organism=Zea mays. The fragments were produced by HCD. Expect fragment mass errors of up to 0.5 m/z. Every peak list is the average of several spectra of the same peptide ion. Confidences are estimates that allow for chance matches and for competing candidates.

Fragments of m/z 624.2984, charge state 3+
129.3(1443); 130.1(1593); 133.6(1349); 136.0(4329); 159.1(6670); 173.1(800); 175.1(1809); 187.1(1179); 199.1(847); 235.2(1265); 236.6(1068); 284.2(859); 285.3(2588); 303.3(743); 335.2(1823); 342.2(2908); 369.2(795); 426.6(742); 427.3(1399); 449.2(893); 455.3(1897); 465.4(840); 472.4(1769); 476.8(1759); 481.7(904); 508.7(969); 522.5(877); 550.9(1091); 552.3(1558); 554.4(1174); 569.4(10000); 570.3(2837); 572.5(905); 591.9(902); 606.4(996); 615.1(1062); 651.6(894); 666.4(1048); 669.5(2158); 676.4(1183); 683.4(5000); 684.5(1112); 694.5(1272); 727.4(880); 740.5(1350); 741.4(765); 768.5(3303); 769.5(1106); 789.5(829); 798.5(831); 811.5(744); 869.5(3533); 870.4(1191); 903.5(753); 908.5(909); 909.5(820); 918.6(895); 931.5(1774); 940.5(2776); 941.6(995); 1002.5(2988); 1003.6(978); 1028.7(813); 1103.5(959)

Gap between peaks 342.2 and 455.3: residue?
The match is leucine or isoleucine (L/I): gap 113.1, residue mass 113.1.

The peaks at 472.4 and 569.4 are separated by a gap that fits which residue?
The spacing of 97.0 matches proline (P), whose residue mass is 97.1.

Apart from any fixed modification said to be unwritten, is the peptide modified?
Yes, list carbamidomethylation on C14.

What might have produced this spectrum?
FGHLVDVYAWNPHC(+57.02)R
ID confidence: 99%

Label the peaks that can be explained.
175.1 (y1), 335.2 (y2), 472.4 (y3), 569.4 (y4), 285.3 (y4(2+)), 683.4 (y5), 869.5 (y6), 940.5 (y7), 1103.5 (y8), 342.2 (b3), 455.3 (b4), 554.4 (b5), 669.5 (b6), 768.5 (b7), 931.5 (b8), 1002.5 (b9), 666.4 (y5-NH3), 187.1 (b2-H2O), 427.3 (a4), 903.5 (a8), 552.3 (y8(2+) or y4-NH3), 136.0 (imm Y), 159.1 (imm W), 570.3 (y4 iso1), 684.5 (y5 iso1), 769.5 (b7 iso1), 870.4 (y6 iso1), 941.6 (y7 iso1), 1003.6 (b9 iso1)

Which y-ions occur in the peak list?
y1, y2, y3, y4, y5, y6, y7 and y8.

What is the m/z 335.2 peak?
The peak at m/z 335.2 belongs to y2, i.e. the last 2 residues (CR), charge 1+.

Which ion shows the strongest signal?
At m/z 569.4 the ion is y4, which denotes the last 4 residues (PHCR), charge 1+.